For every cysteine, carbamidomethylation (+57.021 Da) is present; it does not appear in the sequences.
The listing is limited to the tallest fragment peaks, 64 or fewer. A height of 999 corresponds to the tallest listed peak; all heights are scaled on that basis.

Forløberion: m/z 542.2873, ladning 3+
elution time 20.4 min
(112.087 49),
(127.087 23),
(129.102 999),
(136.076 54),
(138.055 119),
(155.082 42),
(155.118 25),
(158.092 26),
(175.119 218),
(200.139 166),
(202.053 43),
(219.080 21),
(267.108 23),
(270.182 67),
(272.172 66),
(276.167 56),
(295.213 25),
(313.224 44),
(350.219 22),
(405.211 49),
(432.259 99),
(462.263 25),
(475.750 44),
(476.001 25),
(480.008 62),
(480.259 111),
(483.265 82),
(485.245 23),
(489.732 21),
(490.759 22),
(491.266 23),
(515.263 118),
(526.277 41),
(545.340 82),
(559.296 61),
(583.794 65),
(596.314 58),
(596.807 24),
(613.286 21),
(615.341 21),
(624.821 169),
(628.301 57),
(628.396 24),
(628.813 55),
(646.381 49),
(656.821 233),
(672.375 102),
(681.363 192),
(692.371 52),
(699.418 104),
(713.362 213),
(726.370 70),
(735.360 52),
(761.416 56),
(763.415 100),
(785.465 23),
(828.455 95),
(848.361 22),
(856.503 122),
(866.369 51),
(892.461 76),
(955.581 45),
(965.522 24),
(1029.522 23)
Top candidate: AKLGPEHEAM[Oxidation]IGTVR, very strong, 99%
Formula: C69H117N21O22S
Precursor mass error: -0.1 ppm
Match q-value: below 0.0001
Protein: Transcriptional regulatory protein glnR (FRAAL0936, Q0RS63)
Protein positions: 195-209
Observed mass: 1623.840 Da
Fragment ions: y_1 (175.119); y_4 (432.259); y_5 (545.340); y_6 (692.371); y_7 (763.415); y_8 (892.461); y_9 (1029.522); y_9++ (515.263); y_12++ (656.821); y_13++ (713.362); b_2 (200.139); b_3 (313.224); y_1-NH3 (158.092); y_7-CH4SO (699.418); y_8-CH4SO (828.455); y_9-CH4SO (965.522); y_9-CH4SO++ (483.265); y_12-CH4SO++ (624.821); y_13-CH4SO++ (681.363); b_3-H2O (295.213); imm R-NH3 (112.087)

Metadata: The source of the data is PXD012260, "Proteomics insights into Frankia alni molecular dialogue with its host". Taxon: Frankia alni ACN14a. Proteins briefly run into SDS-PAGE, excised as a single band, trypsin-digested; peptides analysed by nanoLC-MS/MS on a Q Exactive HF. The sample: strain: ACN14a. Protease: trypsin.